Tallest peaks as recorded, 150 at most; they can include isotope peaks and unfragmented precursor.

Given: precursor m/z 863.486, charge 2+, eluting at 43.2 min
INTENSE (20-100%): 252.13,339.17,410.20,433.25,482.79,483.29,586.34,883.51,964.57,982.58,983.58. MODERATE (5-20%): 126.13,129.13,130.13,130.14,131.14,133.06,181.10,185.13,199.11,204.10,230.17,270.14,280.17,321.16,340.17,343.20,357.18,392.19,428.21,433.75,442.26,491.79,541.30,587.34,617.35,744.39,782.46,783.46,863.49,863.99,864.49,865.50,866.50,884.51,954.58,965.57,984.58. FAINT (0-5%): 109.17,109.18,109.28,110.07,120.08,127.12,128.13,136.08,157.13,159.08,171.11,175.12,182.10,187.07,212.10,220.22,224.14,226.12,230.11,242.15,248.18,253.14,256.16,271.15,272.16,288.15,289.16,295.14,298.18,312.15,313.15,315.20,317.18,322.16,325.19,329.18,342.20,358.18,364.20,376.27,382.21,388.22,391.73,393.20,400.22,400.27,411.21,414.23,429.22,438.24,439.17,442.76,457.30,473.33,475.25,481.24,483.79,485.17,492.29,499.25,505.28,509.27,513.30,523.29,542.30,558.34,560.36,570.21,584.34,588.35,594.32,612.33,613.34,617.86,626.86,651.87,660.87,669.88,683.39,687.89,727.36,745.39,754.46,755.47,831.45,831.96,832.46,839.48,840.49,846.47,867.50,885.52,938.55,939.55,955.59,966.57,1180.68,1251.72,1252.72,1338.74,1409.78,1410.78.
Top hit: (tmt)-GLGEPVTVPTASAIAN, 0.99
Molecular formula: C73[13C]4H129N18[15N]O25
Calculated monoisotopic mass: 1724.9512 Da
Share of listed intensity explained: 60%
Cleavages seen: 13 of 15
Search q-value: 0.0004
Neutral mass: 1724.957 Da
Cleavage: one end was not made by the enzyme
Order not shown by the fragments: G1-L2, P9-T10
Assigned peaks:
* 982.58 = b8
* 983.58 = b8 iso1
* 586.34 = b4
* 883.51 = b7
* 252.13 = int. PTA-H2O
* 964.57 = b8-H2O
* 865.50 = b7-H2O
* 782.46 = b6
* 863.99 = parent++ iso1
* 428.21 = int. PTASA
* 357.18 = int. PTAS
* 270.14 = int. PTA
* 864.49 = parent++ iso2
* 204.10 = y2
* 884.51 = b7 iso1
* 133.06 = y1
* 541.30 = int. PTASAI
* 965.57 = b8-H2O iso1
* 863.49 = parent++
* 984.58 = b8 iso2
* 280.17 = int. PVT-H2O
* 744.39 = y8
* 954.58 = a8
* 866.50 = b7-H2O iso1
* 130.14 = tag reporter
* 230.17 = intact tag
* 587.34 = b4 iso1
* 129.13 = tag reporter
* 131.14 = tag reporter
* 783.46 = b6 iso1
* 126.13 = tag reporter
* 343.20 = int. ASAI
* 130.13 = tag reporter
* 187.07 = y2-NH3
* 317.18 = y3
* 127.12 = tag reporter
* 272.16 = int. SAI
* 128.13 = tag reporter
* 400.27 = b2
* 1409.78 = b13
* 955.59 = a8 iso1
* 745.39 = y8 iso1
* 754.46 = a6
* 1410.78 = b13 iso1
* 542.30 = int. PTASAI iso1
* 253.14 = int. PTA-H2O iso1
* 212.10 = int. ASA-H2O
* 358.18 = int. PTAS iso1
* 429.22 = int. PTASA iso1
* 298.18 = int. PVT
* 1180.68 = b10
* 683.39 = b5
* 966.57 = b8-H2O iso2
* 256.16 = int. AIA
* 727.36 = y8-NH3
* 558.34 = a4
* 1338.74 = b12
* 885.52 = b7 iso2
* 457.30 = b3
* 1251.72 = b11
* 867.50 = b7-H2O iso2
* 271.15 = int. PTA iso1
* 388.22 = y4
* 230.11 = int. ASA
* 1252.72 = b11 iso1
* 755.47 = a6 iso1
* 475.25 = y5
* 588.35 = b4 iso2

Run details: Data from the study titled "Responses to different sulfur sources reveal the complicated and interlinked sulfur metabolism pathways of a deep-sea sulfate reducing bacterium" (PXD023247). The sample under study is from Oceanidesulfovibrio marinus. Sample details: run type: fraction series; strain: CS1; material: cells. Proteins were digested with trypsin. Acquisition: HCD on Q Exactive Plus.